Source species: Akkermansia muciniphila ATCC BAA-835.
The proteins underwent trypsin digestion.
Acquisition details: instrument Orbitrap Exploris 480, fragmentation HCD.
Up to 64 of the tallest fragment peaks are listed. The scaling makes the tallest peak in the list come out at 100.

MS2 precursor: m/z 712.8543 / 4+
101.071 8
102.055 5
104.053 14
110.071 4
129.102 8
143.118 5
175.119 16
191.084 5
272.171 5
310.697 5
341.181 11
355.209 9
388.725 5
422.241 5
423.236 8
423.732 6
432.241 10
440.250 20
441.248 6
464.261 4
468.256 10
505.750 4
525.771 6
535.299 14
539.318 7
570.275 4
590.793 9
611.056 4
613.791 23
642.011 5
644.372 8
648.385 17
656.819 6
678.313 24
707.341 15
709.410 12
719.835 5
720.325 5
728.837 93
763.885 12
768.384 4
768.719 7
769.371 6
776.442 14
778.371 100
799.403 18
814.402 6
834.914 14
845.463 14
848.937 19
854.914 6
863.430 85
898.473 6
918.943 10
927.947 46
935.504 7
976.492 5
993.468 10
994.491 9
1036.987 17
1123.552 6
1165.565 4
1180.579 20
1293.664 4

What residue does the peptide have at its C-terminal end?
That is arginine (R).

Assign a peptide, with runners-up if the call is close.
LVHNALQSMEGIVTESEEGDSRYKR
P(correct): 99%
Alternatives: none

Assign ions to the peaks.
y13²⁺ at 778.371; y12²⁺ at 728.837; y15²⁺ at 863.430; y16²⁺ at 927.947; y11²⁺ at 678.313; y10²⁺ at 613.791; b11 at 1180.579; b6 at 648.385; y18²⁺ at 1036.987; y1 at 175.119; imm M at 104.053; b7 at 776.442; b5 at 535.299; y14²⁺ at 834.914; b8-H2O at 845.463; y5 at 709.410; y16-H2O²⁺ at 918.943; b8²⁺ at 432.241; y17²⁺ at 993.468; b11²⁺ at 590.793; y5²⁺ at 355.209; b8-H2O²⁺ at 423.236; imm Q at 101.071; b8-NH3²⁺ at 423.732; y13-H2O²⁺ at 769.371; y15-NH3²⁺ at 854.914; b10 at 1123.552; y12-H2O²⁺ at 719.835; y12-NH3²⁺ at 720.325; b7²⁺ at 388.725; imm E at 102.055; y8²⁺ at 505.750; b12 at 1293.664; imm H at 110.071; b4 at 464.261; y9²⁺ at 570.275

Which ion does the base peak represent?
The ion observed at m/z 778.371 is y13²⁺. It represents the last 13 residues (VTESEEGDSRYKR), charge 2+.

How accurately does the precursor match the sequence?
The error is +2.1 ppm, given a calculated m/z of 712.8528.

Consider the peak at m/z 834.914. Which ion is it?
Identity of m/z 834.914: y14²⁺ - the last 14 residues (IVTESEEGDSRYKR), charge 2+.